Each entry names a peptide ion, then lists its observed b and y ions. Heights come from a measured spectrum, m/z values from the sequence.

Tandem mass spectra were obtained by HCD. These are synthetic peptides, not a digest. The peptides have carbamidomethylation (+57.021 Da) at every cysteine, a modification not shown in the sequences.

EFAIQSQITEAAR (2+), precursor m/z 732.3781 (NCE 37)
875.458|100 [y8]
1003.517|99 [y9]
277.118|58 [b2]
348.155|43 [b3]
547.283|34 [y5]
660.367|29 [y6]
1116.601|29 [y10]
788.426|26 [y7]
175.119|25 [y1]
1187.638|22 [y11]
317.193|21 [y3]
446.236|11 [y4]
246.156|6 [y2]
461.239|3 [b4]

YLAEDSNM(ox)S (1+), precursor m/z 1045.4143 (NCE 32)
277.155|100 [b2]
253.085|79 [y2]
367.128|53 [y3]
348.192|44 [b3]
454.160|35 [y4]
592.261|31 [b5]
569.187|19 [y5]
477.234|18 [b4]
793.336|18 [b7]
769.267|15 [y7]
679.293|12 [b6]
940.372|11 [b8]

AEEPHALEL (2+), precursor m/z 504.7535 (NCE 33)
201.087|100 [b2]
132.102|64 [y1]
679.377|50 [y6]
582.325|36 [y5]
748.362|36 [b7]
635.278|34 [b6]
877.405|30 [b8]
564.241|18 [b5]
808.420|16 [y7]
261.145|9 [y2]
330.130|7 [b3]
318.143|5 [b6^2]
937.463|5 [y8]
282.624|4 [b5^2]

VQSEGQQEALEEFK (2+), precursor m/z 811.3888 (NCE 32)
1394.643|100 [y12]
228.134|90 [b2]
1178.569|50 [y10]
294.181|39 [y2]
552.266|38 [y4]
736.388|36 [y6]
665.350|30 [y5]
865.430|29 [y7]
993.489|25 [y8]
315.166|21 [b3]
1307.611|21 [y11]
423.224|20 [y3]
147.113|13 [y1]
1121.547|8 [y9]
761.855|4 [y13^2]
444.209|3 [b4]
757.348|3 [b7]
886.390|3 [b8]
957.427|3 [b9]
501.230|2 [b5]
589.788|2 [y10^2]
629.289|2 [b6]
697.825|2 [y12^2]
1328.596|1 [b12]

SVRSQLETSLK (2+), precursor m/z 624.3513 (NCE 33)
988.506|100 [b9]
147.113|91 [y1]
800.426|81 [b7]
1101.590|55 [b10]
260.197|40 [y2]
671.383|40 [b6]
448.277|36 [y4]
901.474|35 [b8]
347.229|27 [y3]
558.299|24 [b5]
400.717|16 [b7^2]
905.494|14 [y8]
343.209|12 [b3]
451.241|12 [b8^2]
577.319|10 [y5]
187.108|9 [b2]
690.403|7 [y6]
336.195|6 [b6^2]
430.241|5 [b4]
818.462|5 [y7]
494.757|3 [b9^2]
531.301|3 [y9^2]
1061.595|3 [y9]
279.653|2 [b5^2]
580.835|2 [y10^2]

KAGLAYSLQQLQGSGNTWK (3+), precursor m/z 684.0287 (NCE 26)
749.358|100 [y7]
877.416|57 [y8]
990.500|33 [y9]
530.793|29 [b10^2]
804.461|29 [b8]
932.520|29 [b9]
1060.579|29 [b10]
691.377|19 [b7]
147.113|16 [y1]
604.345|15 [b6]
692.336|12 [y6]
1118.559|12 [y10]
605.304|11 [y5]
441.282|10 [b5]
587.335|9 [b11^2]
1173.663|9 [b11]
439.212|7 [y8^2]
466.764|7 [b9^2]
333.192|6 [y2]
370.245|5 [b4]
679.875|5 [b13^2]
200.139|4 [b2]
548.283|4 [y4]
723.870|4 [y13^2]
434.240|3 [y3]